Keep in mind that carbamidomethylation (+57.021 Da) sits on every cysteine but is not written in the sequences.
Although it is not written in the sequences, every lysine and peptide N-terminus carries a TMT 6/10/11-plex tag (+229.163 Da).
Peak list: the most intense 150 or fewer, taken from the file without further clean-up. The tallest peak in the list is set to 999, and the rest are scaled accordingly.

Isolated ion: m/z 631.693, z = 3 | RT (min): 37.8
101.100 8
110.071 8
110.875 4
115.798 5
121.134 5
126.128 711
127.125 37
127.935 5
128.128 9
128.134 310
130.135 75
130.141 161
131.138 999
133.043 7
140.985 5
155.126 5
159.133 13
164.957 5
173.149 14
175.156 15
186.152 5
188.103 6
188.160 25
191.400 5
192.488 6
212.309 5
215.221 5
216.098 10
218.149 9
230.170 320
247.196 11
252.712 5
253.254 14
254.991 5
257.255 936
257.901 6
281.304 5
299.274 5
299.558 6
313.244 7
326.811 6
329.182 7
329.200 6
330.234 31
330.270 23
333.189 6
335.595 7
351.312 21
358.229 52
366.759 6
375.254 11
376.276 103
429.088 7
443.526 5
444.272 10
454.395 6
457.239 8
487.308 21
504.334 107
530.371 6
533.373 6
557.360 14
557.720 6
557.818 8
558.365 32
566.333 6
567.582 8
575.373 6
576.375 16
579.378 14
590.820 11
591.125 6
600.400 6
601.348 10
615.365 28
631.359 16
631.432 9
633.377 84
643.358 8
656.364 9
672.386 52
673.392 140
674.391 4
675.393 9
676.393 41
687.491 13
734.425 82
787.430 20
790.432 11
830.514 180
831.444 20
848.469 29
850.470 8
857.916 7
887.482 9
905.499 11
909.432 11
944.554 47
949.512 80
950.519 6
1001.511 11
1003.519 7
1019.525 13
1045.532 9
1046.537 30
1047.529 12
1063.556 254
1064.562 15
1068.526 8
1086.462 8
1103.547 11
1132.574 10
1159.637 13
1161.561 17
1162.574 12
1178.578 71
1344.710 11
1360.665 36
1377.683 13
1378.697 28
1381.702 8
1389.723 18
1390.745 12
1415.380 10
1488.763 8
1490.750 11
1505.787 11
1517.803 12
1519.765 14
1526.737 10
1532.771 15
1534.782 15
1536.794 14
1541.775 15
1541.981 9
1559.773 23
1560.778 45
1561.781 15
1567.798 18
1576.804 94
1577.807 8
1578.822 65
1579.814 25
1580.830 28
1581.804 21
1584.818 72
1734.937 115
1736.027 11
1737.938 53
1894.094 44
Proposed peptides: {"QKN(deam)NTNTEQK": "very likely, 95%"}
Modified residues: deamidation on N3 | Intensity explained: 59% | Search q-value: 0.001 | Protein: Beta/gamma crystallin 'Greek key' domain-containing protein (MGAL_10B016810, A0A8B6BM26) | Protein's organism: Mytilus galloprovincialis | Neutral mass: 1892.057 Da | Order not shown by the fragments: none
Assigned peaks: 126.128 = reporter, 127.125 = reporter, 128.128 = reporter, 128.134 = reporter, 130.135 = reporter, 130.141 = reporter, 131.138 = reporter, 230.170 = intact tag, 330.234 = a1+, 358.229 = b1+, 376.276 = y1+, 487.308 = y2-NH3+, 504.334 = y2+, 615.365 = y3-H2O+, 633.377 = y3+, 687.491 = a2+, 734.425 = y4+, 830.514 = b3+, 831.444 = y5-NH3+, 848.469 = y5+, 944.554 = b4+, 949.512 = y6+, 950.519 = y6+ iso1, 1046.537 = y7-NH3+, 1063.556 = y7+, 1064.562 = y7+ iso1, 1159.637 = b6+, 1161.561 = y8-NH3+, 1162.574 = y8-NH3+ iso1, 1178.578 = y8+, 1389.723 = b8+, 1517.803 = b9+

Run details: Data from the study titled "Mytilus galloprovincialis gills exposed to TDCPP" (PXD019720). Sample origin: Mytilus galloprovincialis. Experimental condition: run type: fraction series; material: gills; mixed conditions: control, solvent control (acetone) and TDCPP 10 µg/L at 7 and 28 days; extract: high pH reversed-phase peptide fraction; fraction: fraction 4. The proteins were cleaved with trypsin. Acquisition instrument: LTQ Orbitrap Elite.